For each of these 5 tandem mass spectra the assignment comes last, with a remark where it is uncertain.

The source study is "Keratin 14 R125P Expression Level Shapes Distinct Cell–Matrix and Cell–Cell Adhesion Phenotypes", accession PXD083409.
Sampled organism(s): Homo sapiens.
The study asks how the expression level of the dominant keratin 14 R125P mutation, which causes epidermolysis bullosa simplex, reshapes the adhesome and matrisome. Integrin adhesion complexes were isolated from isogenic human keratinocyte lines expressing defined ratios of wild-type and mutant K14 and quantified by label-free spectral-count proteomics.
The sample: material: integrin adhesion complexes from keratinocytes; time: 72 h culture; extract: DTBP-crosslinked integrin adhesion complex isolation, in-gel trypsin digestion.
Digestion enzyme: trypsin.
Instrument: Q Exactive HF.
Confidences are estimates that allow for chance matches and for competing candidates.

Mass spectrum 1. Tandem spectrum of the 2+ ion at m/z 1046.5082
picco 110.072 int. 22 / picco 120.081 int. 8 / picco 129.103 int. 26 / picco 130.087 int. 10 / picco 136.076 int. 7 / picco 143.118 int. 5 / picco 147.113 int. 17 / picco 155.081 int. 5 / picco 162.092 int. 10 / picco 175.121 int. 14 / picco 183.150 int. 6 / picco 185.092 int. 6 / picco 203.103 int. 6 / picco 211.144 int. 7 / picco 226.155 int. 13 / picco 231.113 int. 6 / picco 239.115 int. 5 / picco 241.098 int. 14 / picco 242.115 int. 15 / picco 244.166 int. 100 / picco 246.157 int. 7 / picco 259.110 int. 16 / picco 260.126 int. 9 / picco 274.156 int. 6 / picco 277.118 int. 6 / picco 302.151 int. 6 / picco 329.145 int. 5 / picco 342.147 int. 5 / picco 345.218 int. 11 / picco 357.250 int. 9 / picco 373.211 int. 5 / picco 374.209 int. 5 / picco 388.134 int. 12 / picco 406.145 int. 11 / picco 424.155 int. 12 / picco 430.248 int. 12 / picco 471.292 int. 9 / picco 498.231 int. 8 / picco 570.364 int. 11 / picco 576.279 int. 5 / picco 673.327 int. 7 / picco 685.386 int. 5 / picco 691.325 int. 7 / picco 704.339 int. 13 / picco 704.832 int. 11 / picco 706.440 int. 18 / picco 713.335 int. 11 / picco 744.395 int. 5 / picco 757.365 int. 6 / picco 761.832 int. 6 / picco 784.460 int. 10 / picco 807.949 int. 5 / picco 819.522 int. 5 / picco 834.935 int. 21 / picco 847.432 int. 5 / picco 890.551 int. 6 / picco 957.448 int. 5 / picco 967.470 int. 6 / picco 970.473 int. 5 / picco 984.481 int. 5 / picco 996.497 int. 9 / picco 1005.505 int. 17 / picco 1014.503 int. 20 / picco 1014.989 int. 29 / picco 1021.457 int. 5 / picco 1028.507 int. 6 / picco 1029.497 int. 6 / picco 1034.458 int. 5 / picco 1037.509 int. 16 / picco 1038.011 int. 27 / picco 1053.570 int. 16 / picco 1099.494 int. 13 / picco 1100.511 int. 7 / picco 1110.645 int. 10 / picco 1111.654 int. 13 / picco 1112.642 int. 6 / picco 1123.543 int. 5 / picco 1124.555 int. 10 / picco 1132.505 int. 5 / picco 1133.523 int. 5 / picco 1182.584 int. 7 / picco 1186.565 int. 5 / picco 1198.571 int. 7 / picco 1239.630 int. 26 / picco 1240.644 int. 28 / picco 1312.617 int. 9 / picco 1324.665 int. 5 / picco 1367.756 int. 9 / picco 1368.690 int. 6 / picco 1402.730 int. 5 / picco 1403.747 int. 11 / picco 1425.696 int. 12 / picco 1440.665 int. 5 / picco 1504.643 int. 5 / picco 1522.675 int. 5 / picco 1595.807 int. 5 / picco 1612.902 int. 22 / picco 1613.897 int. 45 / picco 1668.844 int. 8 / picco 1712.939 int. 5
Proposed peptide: [+42.0106]-FSM[+15.9949]PGFKGEGPDVDVNLPK
P(correct): 0.85
Explained peaks: 120.081 -> imm. F | 129.103 -> y1-H2O | 130.087 -> y1-NH3 | 147.113 -> y1 | 162.092 -> a1 | 226.155 -> y2-H2O | 244.166 -> y2 | 259.110 -> b2-H2O | 277.118 -> b2 | 302.151 -> internal-PGF | 329.145 -> internal-DVN | 357.250 -> y3 | 406.145 -> b3-H2O | 424.155 -> b3 | 430.248 -> internal-PGFK | 471.292 -> y4 | 570.364 -> y5 | 685.386 -> y6 | 761.832 -> b14 2+ | 784.460 -> y7 | 834.935 -> y16 2+ | 1014.503 -> parent-CH4SO 2+ | 1021.457 -> b9-H2O | 1037.509 -> parent-H2O 2+ | 1038.011 -> parent-NH3 2+ | 1053.570 -> y10 | 1182.584 -> y11 | 1239.630 -> y12 | 1240.644 -> y12 isotope | 1504.643 -> b14-H2O | 1522.675 -> b14 | 1668.844 -> y16

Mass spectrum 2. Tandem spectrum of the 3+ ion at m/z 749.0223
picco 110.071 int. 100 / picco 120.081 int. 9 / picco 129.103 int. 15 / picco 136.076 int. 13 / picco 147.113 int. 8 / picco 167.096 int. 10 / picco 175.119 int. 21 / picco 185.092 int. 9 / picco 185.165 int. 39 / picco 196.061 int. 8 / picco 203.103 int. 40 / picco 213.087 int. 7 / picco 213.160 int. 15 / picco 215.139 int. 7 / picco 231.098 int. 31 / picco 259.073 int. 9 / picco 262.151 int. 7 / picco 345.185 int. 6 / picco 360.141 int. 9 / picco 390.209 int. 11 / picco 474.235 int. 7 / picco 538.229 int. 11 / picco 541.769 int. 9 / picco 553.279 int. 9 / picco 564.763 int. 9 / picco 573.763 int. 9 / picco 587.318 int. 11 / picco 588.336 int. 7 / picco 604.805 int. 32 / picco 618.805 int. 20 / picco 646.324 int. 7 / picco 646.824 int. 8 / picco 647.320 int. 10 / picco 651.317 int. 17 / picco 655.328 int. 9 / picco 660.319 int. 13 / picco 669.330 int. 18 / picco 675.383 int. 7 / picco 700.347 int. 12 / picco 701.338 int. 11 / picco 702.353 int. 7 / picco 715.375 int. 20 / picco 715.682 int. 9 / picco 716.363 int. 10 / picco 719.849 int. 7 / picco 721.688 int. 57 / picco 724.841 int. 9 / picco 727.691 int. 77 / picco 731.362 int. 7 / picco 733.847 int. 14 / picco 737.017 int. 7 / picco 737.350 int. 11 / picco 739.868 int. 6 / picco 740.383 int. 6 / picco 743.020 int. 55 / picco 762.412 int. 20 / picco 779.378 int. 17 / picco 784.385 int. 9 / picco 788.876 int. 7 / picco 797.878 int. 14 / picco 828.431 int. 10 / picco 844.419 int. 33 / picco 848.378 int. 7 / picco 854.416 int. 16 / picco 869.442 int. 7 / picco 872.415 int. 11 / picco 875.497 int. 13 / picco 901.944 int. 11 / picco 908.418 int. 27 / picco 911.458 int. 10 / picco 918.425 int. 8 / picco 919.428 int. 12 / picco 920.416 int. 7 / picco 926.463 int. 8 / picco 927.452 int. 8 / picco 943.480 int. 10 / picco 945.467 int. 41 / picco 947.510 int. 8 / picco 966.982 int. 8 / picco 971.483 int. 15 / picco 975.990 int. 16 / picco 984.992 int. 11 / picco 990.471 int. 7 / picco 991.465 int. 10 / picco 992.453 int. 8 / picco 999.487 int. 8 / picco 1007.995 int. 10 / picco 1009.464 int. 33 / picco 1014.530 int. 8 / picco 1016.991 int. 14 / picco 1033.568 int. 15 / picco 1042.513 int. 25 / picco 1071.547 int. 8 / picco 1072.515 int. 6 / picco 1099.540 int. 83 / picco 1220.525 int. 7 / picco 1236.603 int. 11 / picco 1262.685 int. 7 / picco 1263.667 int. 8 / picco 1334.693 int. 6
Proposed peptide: TEELNREVAGHTEQLQ[+0.9840]M[+15.9949]SR
P(correct): 0.99
Explained peaks: 110.071 -> imm. H | 175.119 -> y1 | 203.103 -> a2 | 213.087 -> b2-H2O | 231.098 -> b2 | 262.151 -> y2 | 360.141 -> b3 | 474.235 -> y4-CH4SO | 538.229 -> y4 | 541.769 -> b10-NH3 2+ | 564.763 -> y9-H2O 2+ | 573.763 -> y9 2+ | 587.318 -> y5-CH4SO | 618.805 -> b11 2+ | 651.317 -> y5 | 660.319 -> b12-H2O 2+ | 669.330 -> b12 2+ | 715.375 -> y6-CH4SO | 724.841 -> b13-H2O 2+ | 727.691 -> parent-CH4SO 3+ | 733.847 -> b13 2+ | 743.020 -> parent-H2O 3+ | 779.378 -> y6 | 788.876 -> b14-H2O 2+ | 797.878 -> b14 2+ | 844.419 -> a7 | 854.416 -> b15 2+ | 872.415 -> b7 | 908.418 -> y7 | 943.480 -> y16 2+ | 945.467 -> y8-CH4SO | 971.483 -> b8 | 975.990 -> y17-CH4SO 2+ | 991.465 -> y8-H2O | 992.453 -> b17 2+ | 999.487 -> y17-NH3 2+ | 1007.995 -> y17 2+ | 1009.464 -> y8 | 1014.530 -> a9 | 1042.513 -> b9 | 1071.547 -> a10 | 1072.515 -> y18 2+ | 1099.540 -> b10 | 1236.603 -> b11

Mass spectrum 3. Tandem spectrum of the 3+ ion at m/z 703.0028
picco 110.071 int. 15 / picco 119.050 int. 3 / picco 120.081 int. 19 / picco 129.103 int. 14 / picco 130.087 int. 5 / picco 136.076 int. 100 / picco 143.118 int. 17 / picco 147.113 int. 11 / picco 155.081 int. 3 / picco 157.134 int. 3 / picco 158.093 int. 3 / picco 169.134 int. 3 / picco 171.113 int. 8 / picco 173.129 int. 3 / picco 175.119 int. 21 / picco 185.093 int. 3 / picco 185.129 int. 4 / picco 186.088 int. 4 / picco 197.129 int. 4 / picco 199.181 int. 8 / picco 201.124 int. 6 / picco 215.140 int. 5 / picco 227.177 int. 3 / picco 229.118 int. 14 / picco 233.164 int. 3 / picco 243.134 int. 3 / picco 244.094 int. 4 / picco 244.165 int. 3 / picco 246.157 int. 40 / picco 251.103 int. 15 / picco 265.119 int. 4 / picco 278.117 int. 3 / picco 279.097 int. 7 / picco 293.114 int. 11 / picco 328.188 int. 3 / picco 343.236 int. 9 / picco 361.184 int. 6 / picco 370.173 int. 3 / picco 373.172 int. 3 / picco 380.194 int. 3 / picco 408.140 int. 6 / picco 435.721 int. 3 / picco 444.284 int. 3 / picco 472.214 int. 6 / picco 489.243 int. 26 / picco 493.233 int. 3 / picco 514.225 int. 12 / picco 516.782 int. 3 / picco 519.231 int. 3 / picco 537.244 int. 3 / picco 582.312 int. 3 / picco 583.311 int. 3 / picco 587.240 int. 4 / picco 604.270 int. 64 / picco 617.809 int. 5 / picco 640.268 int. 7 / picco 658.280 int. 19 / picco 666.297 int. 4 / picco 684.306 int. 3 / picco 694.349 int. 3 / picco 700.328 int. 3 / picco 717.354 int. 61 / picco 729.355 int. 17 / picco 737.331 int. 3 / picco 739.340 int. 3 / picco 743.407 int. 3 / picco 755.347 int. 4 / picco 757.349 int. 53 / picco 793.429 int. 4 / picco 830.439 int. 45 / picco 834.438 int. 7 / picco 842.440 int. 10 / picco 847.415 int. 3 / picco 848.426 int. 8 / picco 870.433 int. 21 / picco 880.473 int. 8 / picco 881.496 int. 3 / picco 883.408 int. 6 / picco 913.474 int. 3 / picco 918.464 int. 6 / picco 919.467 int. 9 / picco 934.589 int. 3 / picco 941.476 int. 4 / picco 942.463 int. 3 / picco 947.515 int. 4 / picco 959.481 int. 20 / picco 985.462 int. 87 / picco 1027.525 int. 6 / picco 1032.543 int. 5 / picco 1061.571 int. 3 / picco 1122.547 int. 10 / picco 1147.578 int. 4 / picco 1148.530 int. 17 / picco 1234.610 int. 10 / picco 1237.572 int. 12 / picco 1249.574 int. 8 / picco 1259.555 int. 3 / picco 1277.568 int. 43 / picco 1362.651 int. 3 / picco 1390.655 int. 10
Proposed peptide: [+42.0106]-RAEDGSVIDYELIDQDAR
P(correct): 0.60
Explained peaks: 136.076 -> imm. Y | 158.093 -> y1-NH3 | 175.119 -> y1 | 199.181 -> internal-LI-CO | 201.124 -> internal-ID-CO | 215.140 -> internal-EL-CO | 227.177 -> internal-LI | 229.118 -> internal-ID | 243.134 -> internal-EL | 244.094 -> internal-DQ | 246.157 -> y2 | 251.103 -> internal-DY-CO | 265.119 -> internal-YE-CO | 279.097 -> internal-DY | 293.114 -> internal-YE | 328.188 -> internal-VID | 361.184 -> y3 | 370.173 -> b7-H2O 2+ | 408.140 -> internal-DYE | 435.721 -> b8 2+ | 472.214 -> y4-NH3 | 489.243 -> y4 | 493.233 -> b9 2+ | 514.225 -> b4 | 587.240 -> y5-NH3 | 604.270 -> y5 | 640.268 -> b6-H2O | 658.280 -> b6 | 700.328 -> y6-NH3 | 717.354 -> y6 | 729.355 -> a7 | 739.340 -> b7-H2O | 757.349 -> b7 | 830.439 -> y7 | 842.440 -> a8 | 870.433 -> b8 | 941.476 -> y8-H2O | 942.463 -> y8-NH3 | 959.481 -> y8 | 985.462 -> b9 | 1122.547 -> y9 | 1148.530 -> b10 | 1237.572 -> y10 | 1249.574 -> a11 | 1259.555 -> b11-H2O | 1277.568 -> b11 | 1362.651 -> a12 | 1390.655 -> b12

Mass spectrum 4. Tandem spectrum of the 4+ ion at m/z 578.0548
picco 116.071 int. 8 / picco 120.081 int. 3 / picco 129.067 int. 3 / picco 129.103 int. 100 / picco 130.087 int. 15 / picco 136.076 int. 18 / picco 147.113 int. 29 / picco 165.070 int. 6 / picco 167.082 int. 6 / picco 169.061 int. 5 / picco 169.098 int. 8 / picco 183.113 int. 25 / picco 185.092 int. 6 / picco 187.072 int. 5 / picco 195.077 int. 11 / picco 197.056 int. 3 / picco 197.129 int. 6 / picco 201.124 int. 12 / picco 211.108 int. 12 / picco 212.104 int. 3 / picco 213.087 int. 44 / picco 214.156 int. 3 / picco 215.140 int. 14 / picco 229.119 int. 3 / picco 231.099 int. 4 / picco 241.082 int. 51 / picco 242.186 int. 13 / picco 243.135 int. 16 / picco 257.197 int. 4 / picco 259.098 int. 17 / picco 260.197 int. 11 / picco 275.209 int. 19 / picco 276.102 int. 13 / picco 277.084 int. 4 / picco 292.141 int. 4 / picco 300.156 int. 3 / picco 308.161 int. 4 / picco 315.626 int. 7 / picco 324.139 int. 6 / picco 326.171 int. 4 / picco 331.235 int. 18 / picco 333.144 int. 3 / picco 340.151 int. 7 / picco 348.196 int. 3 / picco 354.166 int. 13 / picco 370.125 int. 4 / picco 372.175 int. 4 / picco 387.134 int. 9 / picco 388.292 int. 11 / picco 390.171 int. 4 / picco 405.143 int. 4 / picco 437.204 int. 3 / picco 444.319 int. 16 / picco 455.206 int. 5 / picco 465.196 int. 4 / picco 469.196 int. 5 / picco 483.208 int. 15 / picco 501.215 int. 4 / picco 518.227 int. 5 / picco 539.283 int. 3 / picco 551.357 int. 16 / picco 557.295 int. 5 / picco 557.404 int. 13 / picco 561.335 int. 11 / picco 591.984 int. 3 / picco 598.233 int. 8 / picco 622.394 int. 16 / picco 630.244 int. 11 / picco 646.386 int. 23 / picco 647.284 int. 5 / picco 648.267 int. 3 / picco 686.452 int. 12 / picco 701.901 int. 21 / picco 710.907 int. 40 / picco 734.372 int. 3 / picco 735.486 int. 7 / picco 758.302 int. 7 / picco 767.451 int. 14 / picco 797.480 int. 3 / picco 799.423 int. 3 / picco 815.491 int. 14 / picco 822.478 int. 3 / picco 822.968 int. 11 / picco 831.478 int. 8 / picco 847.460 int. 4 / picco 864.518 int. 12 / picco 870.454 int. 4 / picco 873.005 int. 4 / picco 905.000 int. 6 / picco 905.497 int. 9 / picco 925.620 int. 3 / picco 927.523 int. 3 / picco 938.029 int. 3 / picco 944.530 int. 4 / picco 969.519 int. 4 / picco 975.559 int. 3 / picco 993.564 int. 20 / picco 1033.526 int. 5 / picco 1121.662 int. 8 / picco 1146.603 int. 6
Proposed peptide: [+42.0106]-TDLEM[+15.9949]QIEGLKEELAYLKK
P(correct): 0.80
Explained peaks: 116.071 -> a1 | 129.103 -> y1-H2O | 130.087 -> y1-NH3 | 136.076 -> imm. Y | 147.113 -> y1 | 169.061 -> internal-EG-H2O | 187.072 -> internal-EG | 201.124 -> internal-DL-CO | 215.140 -> internal-LE-CO | 229.119 -> internal-DL | 231.099 -> a2 | 241.082 -> b2-H2O | 242.186 -> internal-LK | 243.135 -> internal-LE | 257.197 -> y2-H2O | 275.209 -> y2 | 276.102 -> internal-M[+15.9949]Q | 277.084 -> internal-EM[+15.9949] | 300.156 -> internal-IEG | 354.166 -> b3-H2O | 372.175 -> b3 | 387.134 -> internal-EM[+15.9949]Q-H2O | 388.292 -> y3 | 390.171 -> internal-LEM[+15.9949] | 405.143 -> internal-EM[+15.9949]Q | 483.208 -> b4-H2O | 501.215 -> b4 | 518.227 -> internal-LEM[+15.9949]Q | 551.357 -> y4 | 561.335 -> y9 2+ | 622.394 -> y5 | 630.244 -> b5-H2O | 646.386 -> y11 2+ | 701.901 -> y12-H2O 2+ | 710.907 -> y12 2+ | 735.486 -> y6 | 758.302 -> b6-H2O | 767.451 -> y13 2+ | 822.478 -> y14-H2O 2+ | 822.968 -> y14-NH3 2+ | 831.478 -> y14 2+ | 864.518 -> y7 | 905.000 -> y15 2+ | 905.497 -> y15 2+ isotope | 969.519 -> y16 2+ | 975.559 -> y8-H2O | 993.564 -> y8 | 1121.662 -> y9

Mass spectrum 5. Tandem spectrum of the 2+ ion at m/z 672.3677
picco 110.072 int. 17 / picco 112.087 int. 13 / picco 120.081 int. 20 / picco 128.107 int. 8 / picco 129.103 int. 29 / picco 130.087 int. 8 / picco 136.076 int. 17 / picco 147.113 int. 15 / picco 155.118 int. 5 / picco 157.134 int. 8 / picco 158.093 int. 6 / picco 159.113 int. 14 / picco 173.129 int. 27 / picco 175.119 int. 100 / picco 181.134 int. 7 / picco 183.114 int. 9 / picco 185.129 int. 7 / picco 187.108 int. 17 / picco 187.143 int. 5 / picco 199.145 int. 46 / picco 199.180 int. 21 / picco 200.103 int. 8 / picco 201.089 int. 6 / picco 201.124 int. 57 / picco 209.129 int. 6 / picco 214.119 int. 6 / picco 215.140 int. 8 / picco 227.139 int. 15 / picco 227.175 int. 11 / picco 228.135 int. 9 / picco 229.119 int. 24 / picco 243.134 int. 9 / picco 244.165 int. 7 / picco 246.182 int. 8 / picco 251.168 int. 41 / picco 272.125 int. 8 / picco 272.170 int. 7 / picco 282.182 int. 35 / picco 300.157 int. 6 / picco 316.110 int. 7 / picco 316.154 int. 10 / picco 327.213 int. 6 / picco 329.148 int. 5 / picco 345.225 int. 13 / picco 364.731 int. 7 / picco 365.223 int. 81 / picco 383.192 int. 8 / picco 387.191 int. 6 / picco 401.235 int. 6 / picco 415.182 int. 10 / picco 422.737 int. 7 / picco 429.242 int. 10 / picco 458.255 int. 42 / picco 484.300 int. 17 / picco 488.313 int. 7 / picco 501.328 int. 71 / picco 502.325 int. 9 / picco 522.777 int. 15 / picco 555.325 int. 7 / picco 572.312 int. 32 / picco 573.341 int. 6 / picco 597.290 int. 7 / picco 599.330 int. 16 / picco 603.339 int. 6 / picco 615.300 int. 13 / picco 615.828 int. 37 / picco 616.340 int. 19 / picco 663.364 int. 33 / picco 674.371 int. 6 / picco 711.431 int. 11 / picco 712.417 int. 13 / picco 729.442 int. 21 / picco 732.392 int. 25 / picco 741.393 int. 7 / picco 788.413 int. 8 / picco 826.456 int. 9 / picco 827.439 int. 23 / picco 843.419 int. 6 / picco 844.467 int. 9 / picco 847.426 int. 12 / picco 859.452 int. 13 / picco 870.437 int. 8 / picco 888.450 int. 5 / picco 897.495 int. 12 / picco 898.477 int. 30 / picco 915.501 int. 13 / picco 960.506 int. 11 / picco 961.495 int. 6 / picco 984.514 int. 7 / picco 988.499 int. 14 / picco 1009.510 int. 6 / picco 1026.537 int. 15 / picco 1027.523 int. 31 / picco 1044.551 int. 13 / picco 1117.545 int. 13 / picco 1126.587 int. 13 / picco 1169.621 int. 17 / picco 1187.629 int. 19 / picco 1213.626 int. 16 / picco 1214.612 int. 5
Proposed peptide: LSVEADIN[+0.9840]GLRR
P(correct): 0.99
Explained peaks: 112.087 -> imm. R-NH3 | 158.093 -> y1-NH3 | 159.113 -> internal-SV-CO | 173.129 -> a2 | 175.119 -> y1 | 183.114 -> b2-H2O | 187.108 -> internal-SV | 201.089 -> internal-EA | 201.124 -> b2 | 229.119 -> internal-VE | 282.182 -> b3-H2O | 300.157 -> internal-VEA | 316.154 -> internal-SVE | 327.213 -> internal-GLR | 365.223 -> y6 2+ | 387.191 -> internal-SVEA | 415.182 -> internal-VEAD | 422.737 -> y7 2+ | 458.255 -> y8 2+ | 484.300 -> y4-NH3 | 501.328 -> y4 | 522.777 -> y9 2+ | 572.312 -> y10 2+ | 597.290 -> b6-H2O | 599.330 -> y5-NH3 | 615.300 -> b6 | 615.828 -> y11 2+ | 663.364 -> parent-H2O 2+ | 712.417 -> y6-NH3 | 729.442 -> y6 | 826.456 -> y7-H2O | 827.439 -> y7-NH3 | 843.419 -> b8 | 844.467 -> y7 | 897.495 -> y8-H2O | 898.477 -> y8-NH3 | 915.501 -> y8 | 1026.537 -> y9-H2O | 1027.523 -> y9-NH3 | 1044.551 -> y9 | 1126.587 -> y10-NH3 | 1169.621 -> b11 | 1213.626 -> y11-NH3